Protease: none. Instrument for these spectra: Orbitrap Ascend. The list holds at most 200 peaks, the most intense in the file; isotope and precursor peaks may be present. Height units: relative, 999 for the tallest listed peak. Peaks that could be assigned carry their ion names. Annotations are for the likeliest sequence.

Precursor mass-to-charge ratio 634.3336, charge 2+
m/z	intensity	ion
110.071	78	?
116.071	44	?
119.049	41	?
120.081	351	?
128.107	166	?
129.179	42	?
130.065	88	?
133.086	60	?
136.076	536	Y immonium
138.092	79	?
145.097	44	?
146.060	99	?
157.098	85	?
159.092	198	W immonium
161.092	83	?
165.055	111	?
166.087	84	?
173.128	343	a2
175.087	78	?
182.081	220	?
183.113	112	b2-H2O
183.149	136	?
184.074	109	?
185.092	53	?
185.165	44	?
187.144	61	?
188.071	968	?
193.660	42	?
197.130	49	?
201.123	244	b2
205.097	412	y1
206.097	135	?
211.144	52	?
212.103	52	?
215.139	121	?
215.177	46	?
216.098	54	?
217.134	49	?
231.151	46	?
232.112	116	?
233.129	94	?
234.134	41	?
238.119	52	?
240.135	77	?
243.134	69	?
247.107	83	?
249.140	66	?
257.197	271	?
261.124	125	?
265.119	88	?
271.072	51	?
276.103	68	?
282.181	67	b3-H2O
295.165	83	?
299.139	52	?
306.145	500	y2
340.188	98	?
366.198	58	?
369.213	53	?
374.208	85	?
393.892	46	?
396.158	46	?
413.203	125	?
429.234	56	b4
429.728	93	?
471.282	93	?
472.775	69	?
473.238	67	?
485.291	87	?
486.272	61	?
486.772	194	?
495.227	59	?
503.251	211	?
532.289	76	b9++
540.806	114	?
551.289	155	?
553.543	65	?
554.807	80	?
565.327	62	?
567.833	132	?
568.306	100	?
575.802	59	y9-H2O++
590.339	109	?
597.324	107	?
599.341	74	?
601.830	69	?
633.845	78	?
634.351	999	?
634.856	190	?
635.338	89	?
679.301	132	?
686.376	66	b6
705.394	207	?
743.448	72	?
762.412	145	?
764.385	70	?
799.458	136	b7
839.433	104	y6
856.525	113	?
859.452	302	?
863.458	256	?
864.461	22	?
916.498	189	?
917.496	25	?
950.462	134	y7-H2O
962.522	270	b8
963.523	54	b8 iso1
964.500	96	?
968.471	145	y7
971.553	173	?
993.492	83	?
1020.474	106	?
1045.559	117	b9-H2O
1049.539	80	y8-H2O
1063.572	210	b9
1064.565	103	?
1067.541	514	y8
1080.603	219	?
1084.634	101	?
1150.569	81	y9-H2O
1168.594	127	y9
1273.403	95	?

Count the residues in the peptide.
Number of residues: 10.

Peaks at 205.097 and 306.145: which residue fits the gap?
The separation is 101.048, consistent with threonine (T) at residue mass 101.048.

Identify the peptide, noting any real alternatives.
VTVEKELYTW
How sure: firm
Looks chimeric with: SPLDLAKLNQVA (2+), giving 185.092 b2; 413.203 b4; 597.324 b6; 743.448 y7; 856.525 y8; 971.553 y9; 1080.603 b10; 1084.634 y10